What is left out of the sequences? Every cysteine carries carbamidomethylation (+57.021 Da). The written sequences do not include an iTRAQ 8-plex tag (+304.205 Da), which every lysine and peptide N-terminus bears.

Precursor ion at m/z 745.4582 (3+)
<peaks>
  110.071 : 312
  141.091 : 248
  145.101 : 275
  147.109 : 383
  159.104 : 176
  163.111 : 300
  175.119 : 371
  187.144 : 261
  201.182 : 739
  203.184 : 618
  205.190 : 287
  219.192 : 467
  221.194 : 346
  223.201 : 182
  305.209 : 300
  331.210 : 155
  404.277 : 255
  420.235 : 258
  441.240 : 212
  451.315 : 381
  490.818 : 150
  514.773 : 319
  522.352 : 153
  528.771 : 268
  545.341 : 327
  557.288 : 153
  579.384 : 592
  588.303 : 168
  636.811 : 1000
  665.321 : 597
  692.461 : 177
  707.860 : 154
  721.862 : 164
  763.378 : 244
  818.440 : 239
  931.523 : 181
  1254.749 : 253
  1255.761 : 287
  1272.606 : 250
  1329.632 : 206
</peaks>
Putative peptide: VSGKPLLIGTDVSLAR
P(correct): 0.90
Lower-ranked matches: nothing close
Precursor mass error: -4.1 ppm
Explained intensity: 17%
Bonds covered: 6 of 15
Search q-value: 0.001
Precursor neutral mass: 2233.353 Da
Residues the ladder does not order: S2-K4, P5-L7, G9-D11, V12-A15
Fragment ions:
ion	m/z
y1	175.119
b1	404.277
b4^2+	490.818
y5	545.341
y8	818.440
y9	931.523
y12	1254.749
y12 isotope	1255.761

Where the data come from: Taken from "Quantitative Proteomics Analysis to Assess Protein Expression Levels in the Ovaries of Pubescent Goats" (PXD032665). Sample species: Capra hircus. Sample details: strain: Anhui white goat; material: ovary; itraq mix: prepubertal and pubertal ovaries. Enzyme used for proteolysis: trypsin. Recorded on Q Exactive HF.